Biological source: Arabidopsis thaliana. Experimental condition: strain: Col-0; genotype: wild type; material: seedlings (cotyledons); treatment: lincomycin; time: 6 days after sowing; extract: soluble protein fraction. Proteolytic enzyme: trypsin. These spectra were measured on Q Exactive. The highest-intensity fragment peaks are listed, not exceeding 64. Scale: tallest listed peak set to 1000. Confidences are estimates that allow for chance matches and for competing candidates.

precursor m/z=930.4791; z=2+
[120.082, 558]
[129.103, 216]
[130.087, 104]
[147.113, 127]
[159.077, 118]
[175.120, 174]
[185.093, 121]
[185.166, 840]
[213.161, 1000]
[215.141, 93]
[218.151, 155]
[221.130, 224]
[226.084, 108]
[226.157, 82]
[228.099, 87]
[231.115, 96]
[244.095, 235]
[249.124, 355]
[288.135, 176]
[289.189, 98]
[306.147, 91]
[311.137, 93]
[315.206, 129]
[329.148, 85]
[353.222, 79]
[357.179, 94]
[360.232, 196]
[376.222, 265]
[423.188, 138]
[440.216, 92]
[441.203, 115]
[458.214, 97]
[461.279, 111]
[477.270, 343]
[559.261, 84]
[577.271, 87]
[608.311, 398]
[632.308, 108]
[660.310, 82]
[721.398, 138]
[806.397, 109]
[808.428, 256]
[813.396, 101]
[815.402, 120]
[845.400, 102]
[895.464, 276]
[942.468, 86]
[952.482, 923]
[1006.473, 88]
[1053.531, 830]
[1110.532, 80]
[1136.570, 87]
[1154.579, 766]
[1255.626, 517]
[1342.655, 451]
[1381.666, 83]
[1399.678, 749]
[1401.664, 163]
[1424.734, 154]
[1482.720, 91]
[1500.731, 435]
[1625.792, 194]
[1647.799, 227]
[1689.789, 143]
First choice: IVFTGSTTTGSSIMTSAAK
Est. probability: 99%
Formula: C79H134N20O29S | Error: +4.8 ppm | Intensity explained: 77% | Bonds covered: 17 of 18 | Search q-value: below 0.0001 | Order not shown by the fragments: I1-V2
Peak labels: 120.08 immonium F; 129.10 y1-H2O; 130.09 y1-NH3; 147.11 y1; 159.08 internal TG; 185.17 a2; 213.16 b2; 218.15 y2; 221.13 internal FT-CO; 231.12 internal FT-H2O; 249.12 internal FT; 288.14 internal FTG-H2O; 289.19 y3; 306.15 internal FTG; 360.23 b3; 376.22 y4; 461.28 b4; 477.27 y5; 608.31 y6; 721.40 y7; 808.43 y8; 815.40 y17-H2O++; 895.46 y9; 952.48 y10; 1053.53 y11; 1136.57 y12-H2O; 1154.58 y12; 1255.63 y13; 1342.66 y14; 1381.67 y15-H2O; 1399.68 y15; 1482.72 y16-H2O; 1500.73 y16; 1647.80 y17